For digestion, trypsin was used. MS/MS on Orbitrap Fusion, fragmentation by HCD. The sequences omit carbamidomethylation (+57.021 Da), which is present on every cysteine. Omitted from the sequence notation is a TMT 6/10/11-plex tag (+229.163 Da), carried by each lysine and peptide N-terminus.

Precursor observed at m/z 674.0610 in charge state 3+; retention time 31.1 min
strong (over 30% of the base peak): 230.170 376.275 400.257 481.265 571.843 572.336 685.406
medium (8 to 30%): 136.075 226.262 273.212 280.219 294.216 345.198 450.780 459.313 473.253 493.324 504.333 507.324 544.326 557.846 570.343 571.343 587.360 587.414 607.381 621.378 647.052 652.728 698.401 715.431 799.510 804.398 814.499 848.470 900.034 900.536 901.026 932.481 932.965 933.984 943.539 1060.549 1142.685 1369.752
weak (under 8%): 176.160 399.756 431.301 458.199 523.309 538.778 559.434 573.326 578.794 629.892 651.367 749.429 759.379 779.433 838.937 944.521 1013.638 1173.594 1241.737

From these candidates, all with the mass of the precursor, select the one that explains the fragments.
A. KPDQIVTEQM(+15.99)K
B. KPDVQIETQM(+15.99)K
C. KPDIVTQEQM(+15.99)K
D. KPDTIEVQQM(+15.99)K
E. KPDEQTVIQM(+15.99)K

(D)
Matched b and y ions stand at 8 for A, 8 for B, 8 for C, 16 for D and 8 for E.

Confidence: 99%
Ion assignments: {"intact tag": 230.170, "b1++": 294.216, "y1+": 376.275, "b3++": 400.257, "b4++": 450.780, "y2-CH4SO+": 459.313, "b5++": 507.324, "y2+": 523.309, "a1+": 559.434, "b6++": 571.843, "b7++": 621.378, "y3+": 651.367, "precursor-CH4SO+++": 652.728, "b8++": 685.406, "y4-CH4SO+": 715.431, "b9++": 749.429, "y4+": 779.433, "b3+": 799.510, "y5-CH4SO+": 814.499, "y6-CH4SO+": 943.539, "b5+": 1013.638, "b6+": 1142.685, "b7+": 1241.737, "y10-CH4SO+": 1369.752}